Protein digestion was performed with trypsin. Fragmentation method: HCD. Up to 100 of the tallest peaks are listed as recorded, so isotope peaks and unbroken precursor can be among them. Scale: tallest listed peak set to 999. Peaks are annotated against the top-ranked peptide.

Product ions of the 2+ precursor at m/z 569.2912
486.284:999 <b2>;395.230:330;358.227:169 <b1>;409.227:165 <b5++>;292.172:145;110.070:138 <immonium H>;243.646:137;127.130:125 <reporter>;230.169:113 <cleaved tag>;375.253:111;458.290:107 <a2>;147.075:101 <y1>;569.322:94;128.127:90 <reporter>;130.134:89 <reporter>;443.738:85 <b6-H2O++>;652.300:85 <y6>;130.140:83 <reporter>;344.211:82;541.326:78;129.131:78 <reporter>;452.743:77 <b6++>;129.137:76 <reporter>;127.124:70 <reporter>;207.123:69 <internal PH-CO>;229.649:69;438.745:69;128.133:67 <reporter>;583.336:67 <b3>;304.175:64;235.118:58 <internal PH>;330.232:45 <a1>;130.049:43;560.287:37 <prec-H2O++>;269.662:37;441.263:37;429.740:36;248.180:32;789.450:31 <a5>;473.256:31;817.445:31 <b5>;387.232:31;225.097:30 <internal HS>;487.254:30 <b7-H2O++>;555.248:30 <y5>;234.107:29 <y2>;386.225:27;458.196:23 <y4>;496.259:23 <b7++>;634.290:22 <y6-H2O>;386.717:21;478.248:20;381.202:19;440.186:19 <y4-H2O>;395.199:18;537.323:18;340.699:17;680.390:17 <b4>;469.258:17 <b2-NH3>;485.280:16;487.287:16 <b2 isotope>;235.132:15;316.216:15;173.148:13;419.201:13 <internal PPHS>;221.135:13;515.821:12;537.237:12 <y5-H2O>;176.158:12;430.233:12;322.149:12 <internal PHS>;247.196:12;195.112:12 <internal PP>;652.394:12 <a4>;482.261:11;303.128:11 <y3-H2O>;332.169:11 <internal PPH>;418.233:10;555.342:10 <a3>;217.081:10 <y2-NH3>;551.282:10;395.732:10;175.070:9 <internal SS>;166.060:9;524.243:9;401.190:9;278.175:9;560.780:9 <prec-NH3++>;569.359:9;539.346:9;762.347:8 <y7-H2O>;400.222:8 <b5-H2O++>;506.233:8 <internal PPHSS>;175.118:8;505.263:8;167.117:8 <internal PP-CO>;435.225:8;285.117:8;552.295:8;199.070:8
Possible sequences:
  (tmt)-QQPPHSSQ (confident, 99%)
Modifications: a TMT 6/10/11-plex tag on the N-terminus | Molecular formula: C45[13C]4H77N14[15N]O16 | Precursor mass error: -8.7 ppm | Neutral mass: 1136.568 Da | Peptide ends: one end was not made by the enzyme | Stretches of unproven order: none